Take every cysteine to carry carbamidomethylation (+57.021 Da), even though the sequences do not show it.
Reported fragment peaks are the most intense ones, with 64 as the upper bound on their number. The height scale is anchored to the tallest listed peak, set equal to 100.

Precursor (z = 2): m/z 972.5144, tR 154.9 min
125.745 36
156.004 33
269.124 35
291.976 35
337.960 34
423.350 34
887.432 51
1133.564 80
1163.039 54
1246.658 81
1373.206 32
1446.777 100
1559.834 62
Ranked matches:
1. GGAAGALSLLFVYSLDYAR | strong
Chemical formula: C90H138N22O26
Calculated monoisotopic mass: 1943.0153 Da
Intensity explained: 47%
Backbone bonds with an ion: 4 of 18
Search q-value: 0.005
Source protein: ADP,ATP carrier protein 2 (PET9, P18239)
Residues: 134-152
Observed mass: 1943.014 Da
Termini: one end was not made by the enzyme
What each peak is:
887.432	y7
1133.564	y9
1246.658	y10
1446.777	y12

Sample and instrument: The biological source of the sample is Saccharomyces cerevisiae. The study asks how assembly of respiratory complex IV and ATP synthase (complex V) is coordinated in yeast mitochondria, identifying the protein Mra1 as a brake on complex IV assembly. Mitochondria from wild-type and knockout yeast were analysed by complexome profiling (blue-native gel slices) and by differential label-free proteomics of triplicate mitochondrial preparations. Conditions of this sample: material: mitochondria. Protease: trypsin. The mass spectrometer was Orbitrap Exploris 480.